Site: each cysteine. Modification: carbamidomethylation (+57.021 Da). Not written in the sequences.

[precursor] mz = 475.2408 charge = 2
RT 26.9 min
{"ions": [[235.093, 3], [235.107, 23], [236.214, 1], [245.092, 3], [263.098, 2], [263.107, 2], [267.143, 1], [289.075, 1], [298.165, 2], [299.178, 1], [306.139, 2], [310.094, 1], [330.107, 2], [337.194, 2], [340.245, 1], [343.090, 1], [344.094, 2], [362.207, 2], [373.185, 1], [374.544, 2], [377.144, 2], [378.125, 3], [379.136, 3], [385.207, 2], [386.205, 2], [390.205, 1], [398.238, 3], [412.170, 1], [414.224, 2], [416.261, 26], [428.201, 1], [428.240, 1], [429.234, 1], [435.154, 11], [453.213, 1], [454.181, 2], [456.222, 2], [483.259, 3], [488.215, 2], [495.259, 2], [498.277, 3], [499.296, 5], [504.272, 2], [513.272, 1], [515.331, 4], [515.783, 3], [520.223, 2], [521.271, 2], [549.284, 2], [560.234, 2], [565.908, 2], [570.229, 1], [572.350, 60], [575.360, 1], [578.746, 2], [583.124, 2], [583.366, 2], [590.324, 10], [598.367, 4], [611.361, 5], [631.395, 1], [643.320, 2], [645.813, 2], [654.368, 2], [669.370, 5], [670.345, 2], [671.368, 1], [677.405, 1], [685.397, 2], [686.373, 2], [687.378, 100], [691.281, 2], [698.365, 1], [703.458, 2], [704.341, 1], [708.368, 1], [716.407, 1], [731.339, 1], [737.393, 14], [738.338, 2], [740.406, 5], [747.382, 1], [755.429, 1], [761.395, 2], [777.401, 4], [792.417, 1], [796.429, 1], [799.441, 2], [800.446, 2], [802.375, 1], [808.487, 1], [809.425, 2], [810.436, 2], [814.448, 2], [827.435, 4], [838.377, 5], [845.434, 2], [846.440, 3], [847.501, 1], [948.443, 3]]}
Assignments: y3 at 416.261, y4 at 515.331, y5 at 572.350, y6 at 687.378, b2 at 263.107, b3 at 378.125, b4 at 435.154, y6-H2O at 669.370, y6-NH3 at 670.345, b2-H2O at 245.092, a2 at 235.107, int DGVI at 385.207, int GVIQ at 398.238
Best candidate: DFDGVIQR [strong, 95%]
Modifications: none
Chemical formula: C41H64N12O14
Calculated mass: 948.4665 Da
Error: +0.6 ppm
Intensity explained: 56%
Cleavages seen: 4 of 7
Probable co-eluting peptide: RAQAALESVGLGPR (3+, m/z 475.60): b5 at 498.277, y5 at 499.296, y6 at 598.367, b6 at 611.361, y7 at 685.397, b7 at 740.406, b8 at 827.435

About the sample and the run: Derived from Caulobacter vibrioides NA1000. The sample: strain: NA1000; medium: PYE. Protease for the digest: trypsin. Mass spectrometer: timsTOF Pro.